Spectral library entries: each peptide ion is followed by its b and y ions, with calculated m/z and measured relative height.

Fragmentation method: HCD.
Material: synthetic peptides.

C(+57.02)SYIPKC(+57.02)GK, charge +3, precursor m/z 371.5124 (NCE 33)
147.11 13 y1
204.13 9 y2
246.63 1 y4(2+)
248.07 13 b2
295.16 54 y5(2+)
351.70 8 y6(2+)
364.16 84 y3
411.13 17 b3
476.75 1 y8(2+)
492.26 30 y4
589.31 100 y5
702.40 9 y6

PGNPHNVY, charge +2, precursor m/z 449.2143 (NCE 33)
155.08 15 b2
182.08 12 y1
252.12 29 b5(2+)
269.12 15 b3
281.15 4 y2
309.14 100 b6(2+)
358.68 8 b7(2+)
366.18 5 b4
503.24 18 b5
532.25 7 y4
617.28 13 b6
629.30 10 y5
716.35 3 b7
800.37 6 y7

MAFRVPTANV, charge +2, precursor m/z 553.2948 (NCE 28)
118.09 17 y1
203.08 33 b2
232.13 50 y2
303.17 10 y3
350.15 3 b3
351.69 6 b6(2+)
402.22 11 b7(2+)
404.21 2 y4
437.73 10 b8(2+)
494.76 18 b9(2+)
501.27 28 y5
506.25 32 b4
600.34 5 y6
605.32 59 b5
702.38 3 b6
756.44 9 y7
803.42 35 b7
874.46 100 b8
903.50 42 y8
974.54 24 y9
988.50 47 b9

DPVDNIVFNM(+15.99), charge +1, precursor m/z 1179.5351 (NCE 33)
166.05 15 y1
213.09 15 b2
280.10 35 y2
312.16 66 b3
427.18 52 b4
526.23 7 y4
541.23 100 b5
654.31 92 b6
753.38 24 b7
900.45 4 b8

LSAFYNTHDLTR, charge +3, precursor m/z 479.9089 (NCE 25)
175.12 3 y1
201.12 21 b2
272.16 1 b3
276.17 2 y2
321.17 2 y5(2+)
371.70 2 y6(2+)
389.25 5 y3
428.72 8 y7(2+)
504.28 7 y4
510.25 38 y8(2+)
583.78 47 y9(2+)
619.30 89 y10(2+)
641.34 11 y5
662.82 100 y11(2+)
742.38 11 y6
856.43 16 y7
1019.49 10 y8
1166.56 1 y9

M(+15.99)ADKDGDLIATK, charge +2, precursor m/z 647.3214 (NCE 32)
147.11 60 y1
219.08 40 b2
248.16 100 y2
319.20 100 y3
334.11 20 b3
431.68 15 b8(2+)
432.28 20 y4
480.77 15 y9(2+)
488.23 10 b9(2+)
538.29 20 y10(2+)
545.37 30 y5
573.80 15 y11(2+)
577.23 15 b5
717.41 30 y7
749.28 30 b7
832.44 55 y8
862.36 55 b8
960.54 25 y9
975.45 20 b9
1046.48 15 b10
1075.56 25 y10
1146.60 10 y11
1147.53 10 b11

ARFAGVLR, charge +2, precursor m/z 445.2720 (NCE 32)
175.12 100 y1
228.15 12 b2
288.20 7 y2
409.75 10 y7(2+)
444.29 29 y4
446.25 4 b4
503.27 23 b5
515.33 32 y5
602.34 63 b6
662.40 95 y6
715.42 31 b7

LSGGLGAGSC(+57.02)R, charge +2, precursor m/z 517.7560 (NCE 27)
175.12 1 y1
201.12 20 b2
258.14 2 b3
315.17 24 b4
335.15 2 y2
360.68 3 y7(2+)
389.19 2 y8(2+)
417.70 5 y9(2+)
422.18 4 y3
428.25 8 b5
461.21 7 y10(2+)
479.20 31 y4
485.27 2 b6
550.24 18 y5
556.31 2 b7
607.26 100 y6
720.35 12 y7
777.37 11 y8
834.39 55 y9
921.42 33 y10

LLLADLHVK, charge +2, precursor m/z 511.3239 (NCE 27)
147.11 4 y1
227.18 60 b2
246.18 3 y2
340.26 8 b3
383.24 6 y3
398.24 21 y7(2+)
454.78 11 y8(2+)
496.32 9 y4
526.32 1 b5
611.35 14 y5
682.39 41 y6
776.47 2 b7
795.47 100 y7
875.53 2 b8
908.56 11 y8